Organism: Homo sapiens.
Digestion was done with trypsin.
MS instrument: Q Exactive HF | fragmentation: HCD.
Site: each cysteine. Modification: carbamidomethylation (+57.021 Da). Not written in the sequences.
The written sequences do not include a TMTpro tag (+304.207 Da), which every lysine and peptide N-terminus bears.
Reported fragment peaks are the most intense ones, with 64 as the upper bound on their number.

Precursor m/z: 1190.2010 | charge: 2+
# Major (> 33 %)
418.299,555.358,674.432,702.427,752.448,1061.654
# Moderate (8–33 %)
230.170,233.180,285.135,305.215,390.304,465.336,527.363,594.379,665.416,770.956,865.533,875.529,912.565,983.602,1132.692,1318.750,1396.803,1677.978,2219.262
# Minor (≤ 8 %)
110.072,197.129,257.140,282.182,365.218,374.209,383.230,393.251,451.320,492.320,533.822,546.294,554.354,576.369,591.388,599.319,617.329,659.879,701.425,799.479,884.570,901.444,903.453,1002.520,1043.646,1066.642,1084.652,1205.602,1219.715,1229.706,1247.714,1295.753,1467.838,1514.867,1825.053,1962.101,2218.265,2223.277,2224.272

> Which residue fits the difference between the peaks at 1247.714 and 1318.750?
Subtraction gives 71.036, which matches the residue mass of alanine (A) (71.037).

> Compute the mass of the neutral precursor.
2378.387 Da [(m/z − 1.00728) × 2].

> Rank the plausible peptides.
IHFPLATYAPVISAE(me)K
Est. probability: 0.90
Other contenders: none in contention

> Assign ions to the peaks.
| m/z | ion |
|---|---|
| 555.358 | b2 |
| 702.427 | b3 |
| 418.299 | b1 |
| 1061.654 | y7 |
| 674.432 | a3 |
| 752.448 | y4 |
| 390.304 | a1 |
| 1677.978 | y13 |
| 594.379 | y2 |
| 665.416 | y3 |
| 527.363 | a2 |
| 865.533 | y5 |
| 305.215 | tag ion |
| 1318.750 | b9 |
| 1132.692 | y8 |
| 912.565 | b5 |
| 983.602 | b6 |
| 1396.803 | y10 |
| 285.135 | int(HF) |
| 1295.753 | y9 |
| 617.329 | int(PLATYA) |
| 1247.714 | b8 |
| 451.320 | y1 |
| 1066.642 | b7-H2O |
| 257.140 | int(HF-CO) |
| 1467.838 | y11 |
| 576.369 | y2-H2O |
| 1084.652 | b7 |
| 1229.706 | b8-H2O |
| 884.570 | a5 |
| 282.182 | int(PLA) |
| 799.479 | b4 |
| 110.072 | immonium H |
| 1825.053 | y14 |
| 1514.867 | b11 |
| 546.294 | int(PLATY) |
| 1043.646 | y7-H2O |
| 1962.101 | y15 |
| 383.230 | int(PLAT) |
| 659.879 | b9²⁺ |
| 1219.715 | a8 |
| 197.129 | int(PV) |